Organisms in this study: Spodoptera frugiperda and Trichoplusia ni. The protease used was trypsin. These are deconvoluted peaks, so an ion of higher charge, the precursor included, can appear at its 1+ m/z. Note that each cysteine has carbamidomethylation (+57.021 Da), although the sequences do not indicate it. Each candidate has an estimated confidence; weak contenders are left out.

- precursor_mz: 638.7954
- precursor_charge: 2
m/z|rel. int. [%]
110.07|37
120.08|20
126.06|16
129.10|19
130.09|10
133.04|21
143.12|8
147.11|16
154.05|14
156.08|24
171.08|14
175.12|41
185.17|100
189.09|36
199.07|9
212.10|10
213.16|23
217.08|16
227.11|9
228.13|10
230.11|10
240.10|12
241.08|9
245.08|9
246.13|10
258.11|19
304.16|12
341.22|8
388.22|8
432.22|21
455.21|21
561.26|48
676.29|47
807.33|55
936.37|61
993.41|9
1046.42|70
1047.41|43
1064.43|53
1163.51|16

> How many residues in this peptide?
The peptide is 10 residues long.

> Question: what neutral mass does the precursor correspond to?
1275.576 Da, found by subtracting 1.00728 from the m/z and multiplying the difference by 2.

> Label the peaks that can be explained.
y1 175.12, a2 185.17, b2 213.16, int(DE-CO) 217.08, int(VQ) 228.13, int(QE-CO) 230.11, int(QE-H2O) 240.10, int(DE) 245.08, int(QE) 258.11, y2 304.16, b3 341.22, y3 432.22, y4 561.26, y5 676.29, y6 807.33, y7 936.37, y8-H2O 1046.42, y8-NH3 1047.41, y8 1064.43

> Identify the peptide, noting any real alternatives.
LVQEMDEQER, 0.99

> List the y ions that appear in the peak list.
y1, y2, y3, y4, y5, y6, y7 and y8.

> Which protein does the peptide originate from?
EH domain-binding protein 1 isoform X1 (LOC118276677, A0A9R0DYL5, Spodoptera frugiperda), residues 1043 to 1052 (shared; other genes: 1).

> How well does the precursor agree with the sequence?
The mass error is -0.2 ppm, as the calculated m/z is 638.7955.